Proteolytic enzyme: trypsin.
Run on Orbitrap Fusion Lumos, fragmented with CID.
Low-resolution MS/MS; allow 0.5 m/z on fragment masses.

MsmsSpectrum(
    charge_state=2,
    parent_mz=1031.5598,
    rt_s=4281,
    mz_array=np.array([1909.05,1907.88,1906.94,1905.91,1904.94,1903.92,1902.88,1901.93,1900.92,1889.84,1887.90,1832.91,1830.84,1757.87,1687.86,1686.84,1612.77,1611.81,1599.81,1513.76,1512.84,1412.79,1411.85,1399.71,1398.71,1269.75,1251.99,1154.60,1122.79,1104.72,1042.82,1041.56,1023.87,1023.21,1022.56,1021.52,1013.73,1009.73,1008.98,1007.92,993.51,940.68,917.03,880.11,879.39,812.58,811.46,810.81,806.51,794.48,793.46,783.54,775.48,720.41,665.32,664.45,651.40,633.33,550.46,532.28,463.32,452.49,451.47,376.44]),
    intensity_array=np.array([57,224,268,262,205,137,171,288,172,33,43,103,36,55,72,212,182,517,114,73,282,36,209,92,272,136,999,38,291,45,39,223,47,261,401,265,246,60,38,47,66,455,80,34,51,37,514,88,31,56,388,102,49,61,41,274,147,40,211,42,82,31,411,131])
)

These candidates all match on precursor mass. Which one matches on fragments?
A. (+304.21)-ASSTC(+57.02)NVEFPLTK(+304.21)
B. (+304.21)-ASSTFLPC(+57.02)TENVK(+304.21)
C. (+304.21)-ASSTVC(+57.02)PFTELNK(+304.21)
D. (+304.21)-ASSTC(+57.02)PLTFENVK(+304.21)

(+304.21)-ASSTC(+57.02)PLTFENVK(+304.21), choice D. Series b and y, matched ions: 13 for A, 16 for B, 12 for C and 21 for D.

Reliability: near certain, 99%
Ion assignments:
* 376.44 = b1
* 451.47 = y1
* 452.49 = y1 M+1
* 463.32 = b2
* 532.28 = b3-H2O
* 550.46 = y2 or b3
* 633.33 = b4-H2O
* 651.40 = b4
* 664.45 = y3
* 665.32 = y3 M+1
* 775.48 = y4-H2O
* 783.54 = a5
* 793.46 = y4
* 794.48 = y4 M+1
* 811.46 = b5
* 812.58 = b5 M+1
* 940.68 = y5
* 993.51 = a7
* 1021.52 = b7
* 1022.56 = precursor-H2O 2+
* 1041.56 = y6
* 1104.72 = b8-H2O
* 1122.79 = b8
* 1154.60 = y7
* 1251.99 = y8
* 1269.75 = b9
* 1398.71 = b10
* 1399.71 = b10 M+1
* 1411.85 = y9
* 1412.79 = y9 M+1
* 1512.84 = y10 or b11
* 1599.81 = y11
* 1611.81 = b12
* 1612.77 = b12 M+1
* 1686.84 = y12
* 1687.86 = y12 M+1